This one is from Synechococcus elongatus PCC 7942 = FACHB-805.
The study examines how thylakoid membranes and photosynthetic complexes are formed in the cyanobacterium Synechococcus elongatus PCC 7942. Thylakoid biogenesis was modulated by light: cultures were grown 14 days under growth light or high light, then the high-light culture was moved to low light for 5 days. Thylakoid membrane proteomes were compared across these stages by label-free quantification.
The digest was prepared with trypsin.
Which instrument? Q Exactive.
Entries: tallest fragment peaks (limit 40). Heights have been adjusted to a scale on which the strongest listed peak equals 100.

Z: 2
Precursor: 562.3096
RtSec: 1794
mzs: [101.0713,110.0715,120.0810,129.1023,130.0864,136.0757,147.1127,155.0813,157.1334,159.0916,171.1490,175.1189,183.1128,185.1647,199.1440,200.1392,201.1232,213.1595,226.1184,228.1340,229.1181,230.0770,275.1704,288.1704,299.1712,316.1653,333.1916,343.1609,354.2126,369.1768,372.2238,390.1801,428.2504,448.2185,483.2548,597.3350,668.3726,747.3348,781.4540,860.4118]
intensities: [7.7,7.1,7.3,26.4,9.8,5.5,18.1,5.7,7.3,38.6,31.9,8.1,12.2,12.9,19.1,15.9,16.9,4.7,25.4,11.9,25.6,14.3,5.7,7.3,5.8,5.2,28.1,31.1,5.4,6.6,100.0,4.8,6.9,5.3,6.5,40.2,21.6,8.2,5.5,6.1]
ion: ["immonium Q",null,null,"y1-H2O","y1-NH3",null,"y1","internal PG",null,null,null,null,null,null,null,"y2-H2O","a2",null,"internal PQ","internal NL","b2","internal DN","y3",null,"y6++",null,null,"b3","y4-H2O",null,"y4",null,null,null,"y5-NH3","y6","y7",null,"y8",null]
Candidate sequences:
#1 LDNLAPQPGAK (99%)
Elemental formula: C49H82N14O16
Backbone bonds with an ion: 7 of 10
Protein: Large ribosomal subunit protein uL15 (rplO, P31160)
Position in protein: 3-13
Species: Synechococcus elongatus
Precursor neutral mass: 1122.605 Da
Order not shown by the fragments: L1-D2, P6-Q7, G9-A10